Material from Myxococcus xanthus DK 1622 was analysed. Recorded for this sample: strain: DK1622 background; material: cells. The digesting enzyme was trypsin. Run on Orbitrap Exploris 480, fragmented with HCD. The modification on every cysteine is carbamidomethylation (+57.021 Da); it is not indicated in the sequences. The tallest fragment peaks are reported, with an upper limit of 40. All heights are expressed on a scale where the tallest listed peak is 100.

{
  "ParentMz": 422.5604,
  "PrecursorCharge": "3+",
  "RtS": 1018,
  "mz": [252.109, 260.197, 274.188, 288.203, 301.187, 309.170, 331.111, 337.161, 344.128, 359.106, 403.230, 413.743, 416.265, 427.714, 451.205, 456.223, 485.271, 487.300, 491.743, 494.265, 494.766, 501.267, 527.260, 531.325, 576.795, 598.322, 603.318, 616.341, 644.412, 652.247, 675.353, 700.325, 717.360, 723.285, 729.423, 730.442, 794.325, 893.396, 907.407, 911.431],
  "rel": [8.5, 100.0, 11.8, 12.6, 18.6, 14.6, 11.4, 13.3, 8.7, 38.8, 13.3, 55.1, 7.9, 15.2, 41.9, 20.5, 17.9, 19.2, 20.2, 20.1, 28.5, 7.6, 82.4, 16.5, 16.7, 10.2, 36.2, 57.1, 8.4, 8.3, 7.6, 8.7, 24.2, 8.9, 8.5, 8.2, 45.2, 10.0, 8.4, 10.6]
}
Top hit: LVAAGHNPMDIK
Estimated confidence: 0.99
Lower-ranked matches: none close
Mods: none
Calculated monoisotopic mass: 1264.6598 Da
Error: -0.3 ppm
Matched intensity: 38%
Bond coverage: 8 of 11
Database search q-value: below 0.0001
From protein: Chaperonin GroEL 2 (groEL2, Q1D2S1)
Protein positions: 105-116
Order not fixed by the main ion series: P8-D10, I11-K12
Fragment matches: 260.197: y2, 337.161: internal AAGH, 344.128: internal PMD, 427.714: y7^2+, 456.223: y8^2+, 491.743: y9^2+, 527.260: y10^2+, 576.795: y11^2+, 603.318: y5, 717.360: y6